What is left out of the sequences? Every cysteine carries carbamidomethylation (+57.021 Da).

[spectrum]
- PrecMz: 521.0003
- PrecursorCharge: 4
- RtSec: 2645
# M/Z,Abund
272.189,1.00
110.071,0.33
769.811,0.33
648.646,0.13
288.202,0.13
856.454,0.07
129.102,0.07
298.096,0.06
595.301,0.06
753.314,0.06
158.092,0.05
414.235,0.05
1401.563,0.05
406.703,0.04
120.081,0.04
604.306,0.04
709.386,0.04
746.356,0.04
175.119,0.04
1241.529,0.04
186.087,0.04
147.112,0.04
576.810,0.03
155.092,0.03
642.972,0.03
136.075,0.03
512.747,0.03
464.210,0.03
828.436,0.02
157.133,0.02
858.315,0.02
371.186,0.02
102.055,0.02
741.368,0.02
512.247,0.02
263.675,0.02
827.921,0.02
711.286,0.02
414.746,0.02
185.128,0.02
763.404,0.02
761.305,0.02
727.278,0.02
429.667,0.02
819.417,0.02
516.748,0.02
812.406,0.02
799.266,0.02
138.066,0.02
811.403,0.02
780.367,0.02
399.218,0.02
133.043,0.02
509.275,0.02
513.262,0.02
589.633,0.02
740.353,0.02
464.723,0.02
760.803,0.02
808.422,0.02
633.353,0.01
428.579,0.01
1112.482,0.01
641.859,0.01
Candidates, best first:
* HCEENEIERPEDLRVR [highly likely]
Molecular formula: C84H137N29O31S
Precursor mass error: -1.7 ppm
Explained intensity: 64%
Backbone bonds with an ion: 7 of 15
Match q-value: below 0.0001
Measured neutral mass: 2079.972 Da
Residues whose order the peaks leave open: N5-E6, I7-D12, L13-V15
Peak labels: 102.06 (E immonium), 110.07 (H immonium), 133.04 (C(cam) immonium), 158.09 (y1-NH3), 175.12 (y1), 263.68 (y4-NH3 2+), 272.19 (y4 2+), 298.10 (b2), 509.28 (y12 3+), 512.25 (internal ERPE), 516.75 (parent-NH3 4+), 576.81 (y9-NH3 2+), 595.30 (y14 3+), 633.35 (y10-NH3 2+), 641.86 (y10 2+), 648.65 (y15 3+), 760.80 (b12-H2O 2+), 761.31 (b12-NH3 2+), 763.40 (y12 2+), 769.81 (b12 2+), 799.27 (b6), 819.42 (y13-NH3 2+), 827.92 (y13 2+)

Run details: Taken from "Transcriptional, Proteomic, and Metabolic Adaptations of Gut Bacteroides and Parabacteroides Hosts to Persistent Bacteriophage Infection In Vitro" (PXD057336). Protein cleavage by trypsin. Acquisition: HCD on Orbitrap Exploris 480.